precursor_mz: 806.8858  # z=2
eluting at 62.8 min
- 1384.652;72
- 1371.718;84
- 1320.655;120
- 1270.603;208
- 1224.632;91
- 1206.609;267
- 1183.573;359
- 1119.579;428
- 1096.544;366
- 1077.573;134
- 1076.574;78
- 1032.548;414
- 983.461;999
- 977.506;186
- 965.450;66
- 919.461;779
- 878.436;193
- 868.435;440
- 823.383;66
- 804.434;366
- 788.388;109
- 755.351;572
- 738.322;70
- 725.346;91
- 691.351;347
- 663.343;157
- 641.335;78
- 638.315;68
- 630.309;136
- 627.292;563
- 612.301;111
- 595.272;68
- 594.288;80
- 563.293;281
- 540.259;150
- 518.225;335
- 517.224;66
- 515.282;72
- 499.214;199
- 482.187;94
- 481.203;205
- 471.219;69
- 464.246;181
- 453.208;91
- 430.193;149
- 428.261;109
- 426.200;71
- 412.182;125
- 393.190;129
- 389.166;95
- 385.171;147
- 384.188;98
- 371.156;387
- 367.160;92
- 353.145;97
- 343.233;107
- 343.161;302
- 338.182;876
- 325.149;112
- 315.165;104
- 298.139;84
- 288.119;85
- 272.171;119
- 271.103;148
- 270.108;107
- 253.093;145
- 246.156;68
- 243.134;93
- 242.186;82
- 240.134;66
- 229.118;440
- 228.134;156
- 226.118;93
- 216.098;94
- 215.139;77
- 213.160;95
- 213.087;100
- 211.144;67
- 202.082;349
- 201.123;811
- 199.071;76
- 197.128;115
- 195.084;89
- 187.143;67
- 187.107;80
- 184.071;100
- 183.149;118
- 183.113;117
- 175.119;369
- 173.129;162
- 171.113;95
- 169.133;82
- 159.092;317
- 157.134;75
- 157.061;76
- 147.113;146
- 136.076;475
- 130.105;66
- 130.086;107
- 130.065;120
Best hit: DLNSSIDLQSFM(ox)AR (prob. 0.99)
Molecular formula: C67H109N19O25S | Mass error: +0.5 ppm | Cleavages seen: 12 of 13 | Source protein: Ras/Rap GTPase-activating protein SynGAP (Syngap1, F6SEU4) | Location: 762-775 | Measured neutral mass: 1611.757 Da
Marked peaks:
mz,ion
175.119,y1
201.123,a2
229.118,b2
246.156,y2
315.165,a3
325.149,b3-H2O
343.161,b3
393.190,y3
412.182,b4-H2O
430.193,b4
499.214,b5-H2O
517.224,b5
540.259,y4
563.293,y5-CH4SO
612.301,b6-H2O
627.292,y5
630.309,b6
691.351,y6-CH4SO
738.322,y6-NH3
755.351,y6
804.434,y7-CH4SO
868.435,y7
919.461,y8-CH4SO
965.450,y8-H2O
983.461,y8
1032.548,y9-CH4SO
1096.544,y9
1119.579,y10-CH4SO
1183.573,y10
1206.609,y11-CH4SO
1270.603,y11
1320.655,y12-CH4SO
1384.652,y12

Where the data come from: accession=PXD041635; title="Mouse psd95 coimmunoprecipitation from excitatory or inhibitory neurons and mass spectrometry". Sample source (organism): Mus musculus. Sample details: genotype: PSD95-GFP knock-in, Cre in vGAT inhibitory neurons; neuron type: inhibitory; extract: GFP nanobody pull-down of PSD95 complexes. Digestion of the proteins employed trypsin. MS instrument: LTQ | fragmentation: HCD.